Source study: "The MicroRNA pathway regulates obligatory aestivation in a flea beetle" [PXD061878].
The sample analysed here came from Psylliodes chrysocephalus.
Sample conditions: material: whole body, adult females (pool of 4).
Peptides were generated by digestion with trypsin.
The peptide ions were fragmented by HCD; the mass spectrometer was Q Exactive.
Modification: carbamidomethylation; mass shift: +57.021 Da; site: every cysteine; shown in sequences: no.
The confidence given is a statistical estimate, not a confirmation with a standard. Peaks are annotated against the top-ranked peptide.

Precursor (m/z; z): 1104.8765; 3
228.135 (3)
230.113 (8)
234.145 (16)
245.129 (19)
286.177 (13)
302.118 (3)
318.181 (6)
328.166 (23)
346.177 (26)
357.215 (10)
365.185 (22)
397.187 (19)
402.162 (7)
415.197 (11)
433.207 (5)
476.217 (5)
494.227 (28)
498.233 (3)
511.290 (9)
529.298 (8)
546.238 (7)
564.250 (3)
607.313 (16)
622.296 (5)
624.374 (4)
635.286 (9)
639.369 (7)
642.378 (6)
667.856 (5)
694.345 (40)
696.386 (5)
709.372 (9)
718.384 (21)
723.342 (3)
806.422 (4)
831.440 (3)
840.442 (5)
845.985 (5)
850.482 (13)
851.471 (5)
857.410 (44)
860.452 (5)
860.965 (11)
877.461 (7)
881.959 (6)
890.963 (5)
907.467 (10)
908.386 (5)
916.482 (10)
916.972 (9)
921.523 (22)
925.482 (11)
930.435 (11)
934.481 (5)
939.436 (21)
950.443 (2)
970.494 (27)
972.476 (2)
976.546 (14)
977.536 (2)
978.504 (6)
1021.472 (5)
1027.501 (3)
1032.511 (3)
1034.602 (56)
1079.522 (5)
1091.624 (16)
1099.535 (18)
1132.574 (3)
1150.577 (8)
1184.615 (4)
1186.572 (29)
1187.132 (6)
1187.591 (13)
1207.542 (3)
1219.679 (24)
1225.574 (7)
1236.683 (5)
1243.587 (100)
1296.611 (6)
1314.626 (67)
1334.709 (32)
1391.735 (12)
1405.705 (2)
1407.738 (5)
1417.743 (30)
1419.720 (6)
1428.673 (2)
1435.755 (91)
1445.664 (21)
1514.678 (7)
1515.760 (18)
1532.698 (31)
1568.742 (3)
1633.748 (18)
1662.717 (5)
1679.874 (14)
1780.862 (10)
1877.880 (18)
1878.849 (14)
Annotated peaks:
234.145 y2 +SK
365.185 y3 +M
494.227 y4 +E
607.313 y5 +L
694.345 y6 +S
857.410 y7 +Y
970.494 y8 +I
1099.535 y9 +E
1186.572 y10 +S
1243.587 y11 +G
622.296 y11 2+
1314.626 y12 +A
1445.664 y13 +M
723.342 y13 2+
1532.698 y14 +S
1633.748 y15 +T
1877.880 y17 +PF
939.436 y17 2+
286.177 b3 +TAI
357.215 b4 +A
529.298 b6 +TA
642.378 b7 +L
850.482 b9 +AH
921.523 b10 +A
1034.602 b11 +L
1091.624 b12 +G
1219.679 b13 +Q
1334.709 b14 +D
667.856 b14 2+
1435.755 b15 +T
718.384 b15 2+
1679.874 b17 +PF
840.442 b17 2+
890.963 b18 2+ +T
934.481 b19 2+ +S
476.217 y4-H2O
1225.574 y11-H2O
1296.611 y12-H2O
1514.678 y14-H2O
930.435 y17-H2O 2+
511.290 b6-H2O
624.374 b7-H2O
1417.743 b15-H2O
709.372 b15-H2O 2+
831.440 b17-H2O 2+
881.959 b18-H2O 2+
925.482 b19-H2O 2+
245.129 internal PF
328.166 internal TPF-H2O
346.177 internal TPF
402.162 internal GQDT
433.207 internal PFTS
564.250 internal PFTSM
635.286 internal PFTSMA
Leading candidate: TAIATALAHALGQDTPFTSMAGSEIYSLEMSK - secure, 99%
PTMs: none
Theoretical neutral mass: 3311.6054 Da
Precursor error: +0.7 ppm
Matched intensity: 78%
Bonds covered: 25 of 31
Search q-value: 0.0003
Protein: RuvB-like helicase (PSYICH_LOCUS12951, A0A9P0GEB5)
Taxon: Psylliodes chrysocephalus
Measured neutral mass: 3311.608 Da
Order not shown by the fragments: T1-I3, T5-A6, A8-H9, P16-F17, S31-K32